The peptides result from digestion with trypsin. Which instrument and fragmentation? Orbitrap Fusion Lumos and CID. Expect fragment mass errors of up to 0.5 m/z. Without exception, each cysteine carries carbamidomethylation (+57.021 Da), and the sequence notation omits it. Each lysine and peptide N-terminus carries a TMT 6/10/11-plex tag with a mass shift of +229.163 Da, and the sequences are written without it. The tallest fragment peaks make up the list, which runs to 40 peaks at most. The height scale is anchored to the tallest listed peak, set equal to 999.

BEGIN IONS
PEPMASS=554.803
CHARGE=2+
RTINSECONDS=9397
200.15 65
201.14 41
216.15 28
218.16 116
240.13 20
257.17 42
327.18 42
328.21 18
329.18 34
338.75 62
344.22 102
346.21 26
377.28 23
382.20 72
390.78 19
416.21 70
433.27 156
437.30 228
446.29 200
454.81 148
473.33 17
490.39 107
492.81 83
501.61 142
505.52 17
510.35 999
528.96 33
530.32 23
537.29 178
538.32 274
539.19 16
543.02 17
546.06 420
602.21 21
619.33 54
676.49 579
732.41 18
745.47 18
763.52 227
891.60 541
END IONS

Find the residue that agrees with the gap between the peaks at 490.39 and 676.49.
Difference 186.10, in line with tryptophan (W) (residue mass 186.08).

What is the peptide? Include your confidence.
FLWSQQA
How sure: 0.99
Other possibilities: n/a

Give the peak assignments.
y2 at 218.16; y3 at 346.21; y4 at 433.27; y5 at 619.33; b1 at 377.28; b2 at 490.39; b3 at 676.49; b4 at 763.52; b5 at 891.60; y2-H2O at 200.15; y3-NH3 at 329.18; y4-NH3 at 416.21; b4-H2O at 745.47; p-H2O^2 at 546.06

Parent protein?
BLOC-2 complex member HPS5 (HPS5, Q9UPZ3), residues 1123 to 1129.